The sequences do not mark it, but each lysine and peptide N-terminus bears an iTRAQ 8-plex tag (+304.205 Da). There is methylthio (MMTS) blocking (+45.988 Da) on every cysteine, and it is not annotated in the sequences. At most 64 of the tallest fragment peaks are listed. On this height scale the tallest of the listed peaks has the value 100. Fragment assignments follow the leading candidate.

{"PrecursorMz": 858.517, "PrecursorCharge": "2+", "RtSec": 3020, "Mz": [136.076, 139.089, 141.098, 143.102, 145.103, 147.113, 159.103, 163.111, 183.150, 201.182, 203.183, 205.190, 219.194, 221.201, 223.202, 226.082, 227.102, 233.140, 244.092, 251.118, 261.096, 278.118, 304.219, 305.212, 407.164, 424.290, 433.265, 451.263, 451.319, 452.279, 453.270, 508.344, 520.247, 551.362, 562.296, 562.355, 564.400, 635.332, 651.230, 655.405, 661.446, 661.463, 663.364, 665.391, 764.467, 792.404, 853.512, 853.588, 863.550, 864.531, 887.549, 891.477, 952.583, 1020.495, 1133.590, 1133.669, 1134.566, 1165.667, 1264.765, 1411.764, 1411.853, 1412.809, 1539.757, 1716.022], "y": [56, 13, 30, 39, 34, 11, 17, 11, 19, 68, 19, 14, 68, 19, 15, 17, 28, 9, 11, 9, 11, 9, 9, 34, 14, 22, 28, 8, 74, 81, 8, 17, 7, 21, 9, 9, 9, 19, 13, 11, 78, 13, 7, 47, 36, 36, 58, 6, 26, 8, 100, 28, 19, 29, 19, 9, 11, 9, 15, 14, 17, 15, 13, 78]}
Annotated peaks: 305.212 (intact tag) | 424.290 (a1) | 451.319 (y1) | 452.279 (b1) | 508.344 (y2) | 655.405 (y3) | 665.391 (b3) | 764.467 (b4) | 853.512 (y5) | 952.583 (y6) | 1165.667 (y8) | 1264.765 (y9)
Putative peptide: FVNVVPTFGK (0.99)
Elemental formula: C68[13C]14H130N18[15N]2O19
Calculated monoisotopic mass: 1715.0232 Da
Explained intensity: 26%
Bonds covered: 8 of 9
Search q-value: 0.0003
Protein match: Ubiquitin-like FUBI-ribosomal protein eS30 fusion protein (FAU, P62861)
Species: Homo sapiens
Order taken from the database: P6-T7

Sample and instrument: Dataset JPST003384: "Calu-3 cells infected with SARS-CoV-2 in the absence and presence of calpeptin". Material from Homo sapiens was analysed. Conditions of this sample: strain: Calu-3; material: cells. Enzyme used for proteolysis: trypsin. For these measurements the instrument was TripleTOF 5600.